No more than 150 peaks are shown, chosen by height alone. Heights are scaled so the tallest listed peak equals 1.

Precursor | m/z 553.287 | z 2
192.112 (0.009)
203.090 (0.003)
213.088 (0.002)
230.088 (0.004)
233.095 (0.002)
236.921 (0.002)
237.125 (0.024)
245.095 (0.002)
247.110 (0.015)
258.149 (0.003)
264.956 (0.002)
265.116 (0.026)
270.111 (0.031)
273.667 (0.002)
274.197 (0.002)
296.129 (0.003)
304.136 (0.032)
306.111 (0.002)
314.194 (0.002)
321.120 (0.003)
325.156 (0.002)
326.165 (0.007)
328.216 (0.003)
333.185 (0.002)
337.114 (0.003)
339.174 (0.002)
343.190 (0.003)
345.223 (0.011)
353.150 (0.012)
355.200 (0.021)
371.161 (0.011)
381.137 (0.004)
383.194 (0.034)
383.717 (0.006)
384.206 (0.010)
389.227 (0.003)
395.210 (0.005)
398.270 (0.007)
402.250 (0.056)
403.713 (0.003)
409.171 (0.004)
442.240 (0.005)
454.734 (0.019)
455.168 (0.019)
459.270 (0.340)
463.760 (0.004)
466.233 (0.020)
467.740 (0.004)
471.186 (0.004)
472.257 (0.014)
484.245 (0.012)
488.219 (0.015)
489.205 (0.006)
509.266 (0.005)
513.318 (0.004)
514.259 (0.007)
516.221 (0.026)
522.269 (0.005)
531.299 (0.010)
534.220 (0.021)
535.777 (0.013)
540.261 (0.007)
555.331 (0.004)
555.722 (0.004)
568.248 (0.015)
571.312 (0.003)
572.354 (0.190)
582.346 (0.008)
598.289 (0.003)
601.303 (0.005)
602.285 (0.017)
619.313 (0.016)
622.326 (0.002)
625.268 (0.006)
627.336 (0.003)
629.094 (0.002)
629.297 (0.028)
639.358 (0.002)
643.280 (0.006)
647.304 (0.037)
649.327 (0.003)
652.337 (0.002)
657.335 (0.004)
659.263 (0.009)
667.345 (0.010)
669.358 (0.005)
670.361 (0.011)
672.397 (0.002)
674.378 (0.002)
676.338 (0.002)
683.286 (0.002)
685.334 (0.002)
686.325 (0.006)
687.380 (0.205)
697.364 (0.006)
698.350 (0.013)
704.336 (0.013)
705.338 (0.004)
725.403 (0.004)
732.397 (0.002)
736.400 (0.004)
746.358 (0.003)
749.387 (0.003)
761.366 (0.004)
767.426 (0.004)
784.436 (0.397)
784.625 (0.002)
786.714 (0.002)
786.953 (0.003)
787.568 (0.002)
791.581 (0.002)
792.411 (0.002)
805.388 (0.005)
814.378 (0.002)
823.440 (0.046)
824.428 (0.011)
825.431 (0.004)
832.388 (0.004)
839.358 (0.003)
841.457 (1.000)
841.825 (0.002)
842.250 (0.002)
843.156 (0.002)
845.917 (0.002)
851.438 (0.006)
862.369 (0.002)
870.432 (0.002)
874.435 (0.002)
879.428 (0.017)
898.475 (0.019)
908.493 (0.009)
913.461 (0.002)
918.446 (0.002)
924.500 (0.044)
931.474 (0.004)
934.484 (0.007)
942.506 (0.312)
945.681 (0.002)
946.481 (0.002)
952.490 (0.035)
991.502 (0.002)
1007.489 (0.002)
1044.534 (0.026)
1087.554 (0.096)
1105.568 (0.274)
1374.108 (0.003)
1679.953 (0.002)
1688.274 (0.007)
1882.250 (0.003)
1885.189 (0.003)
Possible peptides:
1) YTGPDLGGAVR - very strong, 99%
Chemical formula: C48H76N14O16
Explained intensity: 82%
Cleavages seen: 10 of 10
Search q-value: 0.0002
Protein's organism: Phytophthora nicotianae
Neutral mass: 1104.559 Da
Residues the ladder does not order: none
Marked peaks: 345.223 y3, 402.250 y4, 459.270 y5, 572.354 y6, 687.380 y7, 784.436 y8, 841.457 y9, 942.506 y10, 265.116 b2, 534.220 b5, 647.304 b6, 704.336 b7, 832.388 b9, 931.474 b10, 442.240 y5-17, 555.331 y6-17, 669.358 y7-18, 670.361 y7-17, 383.717 y8-18^2, 384.206 y8-17^2, 823.440 y9-18, 824.428 y9-17, 924.500 y10-18, 247.110 b2-18, 304.136 b3-18, 516.221 b5-18, 629.297 b6-18, 686.325 b7-18, 814.378 b9-18, 913.461 b10-18, 237.125 a2, 619.313 a6, 676.338 a7, 1105.568 p, 213.088 int PD, 270.111 int GPD, 371.161 int TGPD, 383.194 int GPDL, 705.338 b7 isotope, 825.431 y9-17 isotope

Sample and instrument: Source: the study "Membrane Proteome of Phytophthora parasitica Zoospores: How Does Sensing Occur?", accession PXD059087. The sample originates from Phytophthora nicotianae. Enzyme used for proteolysis: trypsin. Recorded on timsTOF Pro.